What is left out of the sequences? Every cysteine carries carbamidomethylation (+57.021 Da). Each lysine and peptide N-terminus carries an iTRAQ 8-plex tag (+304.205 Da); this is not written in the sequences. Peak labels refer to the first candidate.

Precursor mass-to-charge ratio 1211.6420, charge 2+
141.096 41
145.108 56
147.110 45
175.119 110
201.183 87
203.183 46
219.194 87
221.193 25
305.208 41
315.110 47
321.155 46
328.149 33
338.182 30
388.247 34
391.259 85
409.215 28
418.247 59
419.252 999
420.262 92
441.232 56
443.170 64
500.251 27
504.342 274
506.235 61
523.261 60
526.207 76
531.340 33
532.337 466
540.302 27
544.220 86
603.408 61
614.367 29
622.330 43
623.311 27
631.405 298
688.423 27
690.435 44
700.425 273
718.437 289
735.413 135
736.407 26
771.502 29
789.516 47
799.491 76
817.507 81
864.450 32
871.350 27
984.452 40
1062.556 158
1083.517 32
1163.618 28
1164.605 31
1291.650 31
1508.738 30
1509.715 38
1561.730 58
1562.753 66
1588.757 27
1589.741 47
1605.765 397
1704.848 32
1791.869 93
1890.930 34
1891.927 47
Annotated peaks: 175.119 y1 +R | 338.182 y2 +Y | 409.215 y3 +A | 523.261 y4 +N | 622.330 y5 +V | 735.413 y6 +L | 864.450 y7 +E | 1062.556 y9 +PT | 1163.618 y10 +T | 1291.650 y11 +Q | 1605.765 y14 +PGC | 1704.848 y15 +V | 1791.869 y16 +S | 1890.930 y17 +V | 419.252 b1 +N | 532.337 b2 +I | 631.405 b3 +V | 718.437 b4 +S | 817.507 b5 +V | 321.155 y2-NH3 | 506.235 y4-NH3 | 1588.757 y14-NH3 | 700.425 b4-H2O | 799.491 b5-H2O | 391.259 a1 | 504.342 a2 | 603.408 a3 | 789.516 a5 | 315.110 int. PGC | 328.149 int. PTE | 441.232 int. PTEL | 443.170 int. PGCQ | 540.302 int. PTELV | 544.220 int. PGCQT | 1891.927 y17 13C
Peptide: NIVSVPGCQTPTELVNAYR (99%)
PTMs: only the fixed ones
Formula: C98[13C]7H172N29[15N]O33S
Theoretical neutral mass: 2421.2629 Da
Share of listed intensity explained: 78%
Cleavages seen: 15 of 18
Source protein: 2-dehydro-3-deoxy-phosphogluconate aldolase (PTTT1_LOCUS46419, A0A8J9XBQ2)
Residues: 142-160
Protein's organism: Phaeodactylum tricornutum
Observed mass: 2421.269 Da
Order not shown by the fragments: P6-C8, P11-T12

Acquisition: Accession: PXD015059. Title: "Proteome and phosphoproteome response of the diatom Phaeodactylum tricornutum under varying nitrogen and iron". The biological material was derived from Phaeodactylum tricornutum. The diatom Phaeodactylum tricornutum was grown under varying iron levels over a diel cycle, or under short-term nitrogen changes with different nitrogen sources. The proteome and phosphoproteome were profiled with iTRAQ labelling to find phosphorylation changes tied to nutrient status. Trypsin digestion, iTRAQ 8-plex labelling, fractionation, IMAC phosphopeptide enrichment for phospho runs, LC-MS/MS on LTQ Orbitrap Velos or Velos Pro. The sample: material: cells. Enzymatic digestion was performed using trypsin. Instrument of acquisition: LTQ Orbitrap Velos.